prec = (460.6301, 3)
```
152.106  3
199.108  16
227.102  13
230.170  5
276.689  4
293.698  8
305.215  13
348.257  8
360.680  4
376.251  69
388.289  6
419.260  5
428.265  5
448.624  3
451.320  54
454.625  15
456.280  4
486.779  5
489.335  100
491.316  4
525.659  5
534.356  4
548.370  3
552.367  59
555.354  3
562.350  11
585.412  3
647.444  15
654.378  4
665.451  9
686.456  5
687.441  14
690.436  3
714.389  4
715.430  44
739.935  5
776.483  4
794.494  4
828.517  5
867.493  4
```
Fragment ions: y1 +K[TMTpro] (451.320) | y2 +T (552.367) | y2(2+) (276.689) | y3 +L (665.451) | y4 +E (794.494) | b1 +[TMTpro]-A (376.251) | b2 +I (489.335) | b4 +PE (715.430) | b5 +L (828.517) | y2-H2O (534.356) | y3-H2O (647.444) | y4-H2O (776.483) | a1 (348.257) | precursor-H2O(3+) (454.625) | precursor(2+) (690.436) | internal PE-CO (199.108) | internal PE (227.102) | tag ion (305.215)
Peptide: [TMTpro]-AIPELTK[TMTpro], more likely than not, 65%; or [TMTpro]-ALPELTK[TMTpro], less likely, 35%

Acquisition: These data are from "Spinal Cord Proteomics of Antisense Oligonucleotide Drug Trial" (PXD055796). The analysed material came from Homo sapiens. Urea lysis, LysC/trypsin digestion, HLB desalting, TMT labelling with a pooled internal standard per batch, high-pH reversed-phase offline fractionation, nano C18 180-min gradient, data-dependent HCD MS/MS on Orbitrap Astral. The peptides come from proteins digested with trypsin. Instrument: Orbitrap Astral, HCD.